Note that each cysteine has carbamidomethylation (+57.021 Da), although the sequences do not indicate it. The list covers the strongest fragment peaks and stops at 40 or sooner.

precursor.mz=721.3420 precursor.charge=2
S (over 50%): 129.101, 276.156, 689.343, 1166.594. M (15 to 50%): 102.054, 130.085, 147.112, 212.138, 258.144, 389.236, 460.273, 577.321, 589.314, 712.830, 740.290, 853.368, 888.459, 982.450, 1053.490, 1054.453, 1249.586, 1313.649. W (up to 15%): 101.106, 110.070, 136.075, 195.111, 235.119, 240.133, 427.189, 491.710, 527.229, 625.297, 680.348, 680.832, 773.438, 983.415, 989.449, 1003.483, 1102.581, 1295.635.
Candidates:
1. KM(+15.99)YDDAIEAIEK, 99%
PTMs: oxidation on M2
Monoisotopic mass: 1440.6806 Da
Intensity explained: 69%
Cleavages seen: 9 of 11
Protein's organism: Homo sapiens
Measured neutral mass: 1440.669 Da
Stretches of unproven order: K1-Y3
Peak labels: a1 = 101.106, E immonium = 102.054, y1-H2O = 129.101, y1-NH3 = 130.085, Y immonium = 136.075, y1 = 147.112, b2-CH4SO = 212.138, y2-H2O = 258.144, y2 = 276.156, y3 = 389.236, b7 2+ = 427.189, y4 = 460.273, b8 2+ = 491.710, b9 2+ = 527.229, y5 = 589.314, parent-CH4SO 2+ = 689.343, parent-NH3 2+ = 712.830, b6 = 740.290, y7 = 773.438, b7 = 853.368, y8 = 888.459, b9-CH4SO = 989.449, y9 = 1003.483, y11-CH4SO = 1249.586

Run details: The sample comes from Homo sapiens. Digestion protease: trypsin. Peptide fragmentation: HCD.